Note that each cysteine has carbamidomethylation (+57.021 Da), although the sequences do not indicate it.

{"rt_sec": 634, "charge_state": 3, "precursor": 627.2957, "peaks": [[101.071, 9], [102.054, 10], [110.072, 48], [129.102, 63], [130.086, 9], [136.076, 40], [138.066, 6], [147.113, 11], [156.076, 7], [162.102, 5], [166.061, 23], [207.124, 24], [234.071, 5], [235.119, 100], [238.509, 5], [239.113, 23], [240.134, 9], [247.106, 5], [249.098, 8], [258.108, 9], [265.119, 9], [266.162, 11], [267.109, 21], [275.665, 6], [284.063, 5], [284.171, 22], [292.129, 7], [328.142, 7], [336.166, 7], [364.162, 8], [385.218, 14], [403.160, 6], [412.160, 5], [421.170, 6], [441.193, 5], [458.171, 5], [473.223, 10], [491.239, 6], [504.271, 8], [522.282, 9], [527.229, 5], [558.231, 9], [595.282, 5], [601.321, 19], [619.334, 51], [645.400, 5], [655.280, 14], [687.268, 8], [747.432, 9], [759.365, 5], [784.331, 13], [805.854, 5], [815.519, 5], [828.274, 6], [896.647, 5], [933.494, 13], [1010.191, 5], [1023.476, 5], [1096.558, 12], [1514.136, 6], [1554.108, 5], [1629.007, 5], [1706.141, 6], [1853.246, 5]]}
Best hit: PHEYQEYGEKPHTHK
Conf.: near certain, 99%
Elemental formula: C84H118N24O26 | Calculated mass: 1878.8649 Da | Cleavages seen: 12 of 14 | Neutral mass: 1878.865 Da | Order taken from the database: P1-H2, G8-E9
Matched peaks: 235.119 [b2] | 129.102 [y1-18] | 619.334 [y5] | 110.072 [Imm-H] | 136.076 [Imm-Y] | 207.124 [a2] | 239.113 [int. HT] | 284.171 [y2] | 267.109 [int. HE] | 601.321 [y5-18] | 655.280 [b5] | 385.218 [y3] | 933.494 [y8] | 784.331 [b6] | 1096.558 [y9] | 266.162 [y2-18] | 147.113 [y1] | 473.223 [int. PHTH] | 102.054 [Imm-E] | 130.086 [y1-17] | 747.432 [y6] | 558.231 [b9-18^2+] | 101.071 [Imm-Q] | 258.108 [int. QE] | 522.282 [y4] | 504.271 [y4-18] | 364.162 [b3] | 249.098 [int. HE-18] | 328.142 [b5^2+] | 336.166 [a3] | 292.129 [int. YQ] | 403.160 [int. EYQ-18] | 421.170 [int. EYQ] | 527.229 [b4]

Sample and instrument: The technique used to fragment the peptides was HCD. These are synthetic peptides, not a digest.